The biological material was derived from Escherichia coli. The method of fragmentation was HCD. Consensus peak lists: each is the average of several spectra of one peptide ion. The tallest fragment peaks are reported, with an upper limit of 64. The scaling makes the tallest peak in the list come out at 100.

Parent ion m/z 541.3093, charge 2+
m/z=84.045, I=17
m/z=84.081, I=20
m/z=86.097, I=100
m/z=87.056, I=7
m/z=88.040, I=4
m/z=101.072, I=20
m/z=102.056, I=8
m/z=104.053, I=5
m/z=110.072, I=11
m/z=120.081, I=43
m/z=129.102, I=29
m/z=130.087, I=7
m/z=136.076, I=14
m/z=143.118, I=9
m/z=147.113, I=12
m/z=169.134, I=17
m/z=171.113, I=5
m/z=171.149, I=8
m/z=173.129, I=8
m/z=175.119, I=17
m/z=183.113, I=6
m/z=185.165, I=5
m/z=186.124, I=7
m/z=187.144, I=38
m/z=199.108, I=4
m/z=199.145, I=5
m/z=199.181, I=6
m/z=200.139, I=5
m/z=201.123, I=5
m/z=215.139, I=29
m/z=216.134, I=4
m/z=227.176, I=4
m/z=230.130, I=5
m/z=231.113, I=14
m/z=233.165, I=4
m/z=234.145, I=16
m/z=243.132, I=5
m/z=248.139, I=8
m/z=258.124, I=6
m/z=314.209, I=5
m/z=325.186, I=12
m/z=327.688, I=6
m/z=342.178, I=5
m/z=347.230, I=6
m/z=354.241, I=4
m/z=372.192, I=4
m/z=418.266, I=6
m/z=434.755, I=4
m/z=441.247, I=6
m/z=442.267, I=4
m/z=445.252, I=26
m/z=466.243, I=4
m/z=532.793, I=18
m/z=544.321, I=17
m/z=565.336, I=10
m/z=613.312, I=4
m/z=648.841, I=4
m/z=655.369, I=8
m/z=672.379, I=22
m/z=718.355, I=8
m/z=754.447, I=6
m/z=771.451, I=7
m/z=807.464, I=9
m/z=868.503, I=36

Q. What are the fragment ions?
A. 175.119 is y_1; 445.252 is y_5; 544.321 is y_6; 672.379 is y_7; 771.451 is y_8; 868.503 is y_9; 434.755 is y_9++; 87.056 is a_1; 186.124 is a_2; 532.793 is parent-NH3++; 325.186 is int PVQ; 342.178 is int QVGG; 84.045 is imm Q-NH3; 101.072 is imm Q

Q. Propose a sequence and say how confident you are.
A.
1. NVPVQVGGGVR	99%

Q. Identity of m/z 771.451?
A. m/z 771.451 is labelled y_8, which refers to the last 8 residues (VQVGGGVR), charge 1+.